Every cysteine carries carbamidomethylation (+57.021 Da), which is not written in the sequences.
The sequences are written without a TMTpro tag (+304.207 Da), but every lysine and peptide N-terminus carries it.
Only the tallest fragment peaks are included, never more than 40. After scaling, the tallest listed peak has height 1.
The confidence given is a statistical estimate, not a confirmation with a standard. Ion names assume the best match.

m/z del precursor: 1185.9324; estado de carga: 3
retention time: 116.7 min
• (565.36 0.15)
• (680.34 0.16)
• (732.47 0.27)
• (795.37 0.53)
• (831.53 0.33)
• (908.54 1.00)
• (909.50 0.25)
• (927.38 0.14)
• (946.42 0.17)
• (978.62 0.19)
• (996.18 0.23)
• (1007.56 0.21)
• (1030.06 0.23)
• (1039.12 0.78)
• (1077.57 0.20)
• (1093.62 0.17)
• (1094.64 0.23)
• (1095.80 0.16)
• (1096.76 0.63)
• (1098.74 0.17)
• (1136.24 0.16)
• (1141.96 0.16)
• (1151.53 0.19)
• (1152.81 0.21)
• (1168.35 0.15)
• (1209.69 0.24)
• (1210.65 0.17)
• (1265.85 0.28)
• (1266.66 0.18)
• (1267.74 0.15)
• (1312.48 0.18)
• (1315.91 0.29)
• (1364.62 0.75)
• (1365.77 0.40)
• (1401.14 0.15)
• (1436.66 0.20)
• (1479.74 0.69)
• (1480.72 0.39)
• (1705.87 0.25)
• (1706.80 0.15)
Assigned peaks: y2 = 565.36, y3 = 680.34, b3 = 732.47, y4 = 795.37, b4 = 831.53, y5 = 908.54, y5 13C = 909.50, b13^2 = 946.42, b5 = 978.62, b14^2 = 996.18, y6 = 1007.56, y15-H2O^2 = 1030.06, y15^2 = 1039.12, y7-NH3 = 1077.57, b6 = 1093.62, y7 = 1094.64, y7 13C = 1095.80, y16^2 = 1096.76, y8 = 1209.69, y8 13C = 1210.65, b20-H2O^2 = 1315.91, b9 = 1364.62, b9 13C = 1365.77, y10 = 1436.66, b10 = 1479.74, b10 13C = 1480.72, b12 = 1705.87, b12 13C = 1706.80
Assignment: QWIVFDGDVDPEWVENLN(deam)SVLDDNK
ID confidence: highly likely
Could also be: QWIVFDGDVDPEWVEN(deam)LNSVLDDNK (less likely)
Too few site-determining ions to place the modification firmly.
Modified residues: deamidation on N18
Theoretical neutral mass: 3554.7702 Da
Precursor error: +1.4 ppm
From protein: Cytoplasmic dynein 1 heavy chain 1 (DYNC1H1, Q14204)
Taxon: Homo sapiens
Precursor neutral mass: 3554.775 Da

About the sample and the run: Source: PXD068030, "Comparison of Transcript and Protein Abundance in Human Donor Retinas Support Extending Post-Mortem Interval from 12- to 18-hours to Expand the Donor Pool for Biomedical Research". The sample under study is from Homo sapiens. Experimental condition: material: retina (macular punch inferior to fovea); mixed in multiplex: post-mortem interval 12 h and 18 h, 7 donors; fraction: high pH fraction 25% acetonitrile. Cleaved with trypsin. The fragmentation method was CID, and the measurements were made on Orbitrap Eclipse. Fragment m/z values are accurate only to about 0.5.